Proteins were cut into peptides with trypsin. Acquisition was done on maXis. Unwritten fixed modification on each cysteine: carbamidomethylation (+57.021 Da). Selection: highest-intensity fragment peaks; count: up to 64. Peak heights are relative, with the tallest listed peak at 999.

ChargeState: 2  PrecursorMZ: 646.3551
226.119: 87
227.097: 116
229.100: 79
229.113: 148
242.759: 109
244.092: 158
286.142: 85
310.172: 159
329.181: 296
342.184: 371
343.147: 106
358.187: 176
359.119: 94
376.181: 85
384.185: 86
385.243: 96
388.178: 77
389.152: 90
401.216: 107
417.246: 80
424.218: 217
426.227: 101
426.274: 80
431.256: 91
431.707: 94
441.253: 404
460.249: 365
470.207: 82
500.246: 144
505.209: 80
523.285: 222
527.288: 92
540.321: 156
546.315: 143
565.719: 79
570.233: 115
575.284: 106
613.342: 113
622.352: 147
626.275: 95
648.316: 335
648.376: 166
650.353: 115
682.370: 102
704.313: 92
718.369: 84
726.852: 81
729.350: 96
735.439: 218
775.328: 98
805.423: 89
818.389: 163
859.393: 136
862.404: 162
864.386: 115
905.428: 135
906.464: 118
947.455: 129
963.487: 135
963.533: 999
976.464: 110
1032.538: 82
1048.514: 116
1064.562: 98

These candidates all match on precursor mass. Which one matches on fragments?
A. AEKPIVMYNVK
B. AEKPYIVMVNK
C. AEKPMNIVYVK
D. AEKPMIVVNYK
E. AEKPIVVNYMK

AEKPMIVVNYK, option D.

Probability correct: 0.99
Matched peaks:
m/z 310.172: y2
m/z 329.181: b3
m/z 342.184: int PMI
m/z 424.218: y3
m/z 426.227: b4
m/z 441.253: int PMIV
m/z 523.285: y4
m/z 540.321: int PMIVV
m/z 546.315: y9++
m/z 622.352: y5
m/z 735.439: y6
m/z 963.533: y8